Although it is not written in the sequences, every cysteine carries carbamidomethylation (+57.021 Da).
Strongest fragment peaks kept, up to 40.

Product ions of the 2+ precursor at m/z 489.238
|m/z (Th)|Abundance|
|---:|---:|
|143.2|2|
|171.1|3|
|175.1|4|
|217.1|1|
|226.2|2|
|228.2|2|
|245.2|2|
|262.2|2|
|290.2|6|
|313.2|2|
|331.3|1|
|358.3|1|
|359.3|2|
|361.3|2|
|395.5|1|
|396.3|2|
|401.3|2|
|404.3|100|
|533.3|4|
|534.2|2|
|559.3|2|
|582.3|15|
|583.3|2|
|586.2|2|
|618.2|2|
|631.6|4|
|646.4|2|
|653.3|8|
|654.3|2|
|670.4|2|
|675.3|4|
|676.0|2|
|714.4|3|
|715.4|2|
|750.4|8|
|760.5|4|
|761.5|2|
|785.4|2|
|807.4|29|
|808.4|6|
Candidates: {"GIGPAYEDR": 0.99}
Modifications: none | Bonds covered: 7 of 8 | Organism: Bdellovibrio bacteriovorus | Residues the ladder does not order: G1-I2
Assignments:
m/z 175.1: y1
m/z 290.2: y2
m/z 582.3: y4
m/z 653.3: y5
m/z 750.4: y6
m/z 807.4: y7
m/z 404.3: y7++
m/z 171.1: b2
m/z 228.2: b3
m/z 396.3: b5
m/z 559.3: b6
m/z 401.3: y3-H2O
m/z 670.4: b7-H2O
m/z 785.4: b8-H2O
m/z 143.2: a2
m/z 583.3: y4 iso1
m/z 654.3: y5 iso1
m/z 808.4: y7 iso1

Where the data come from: The sample: organism: Bdellovibrio bacteriovorus; material: cells; extract: sucrose gradient top fraction (soluble cytosolic proteins); method: LTQ Orbitrap Velos, CID, 120 min stepped gradient. The proteins were cleaved with trypsin. Precursor fragmentation: CID. Fragment m/z values are accurate only to about 0.5.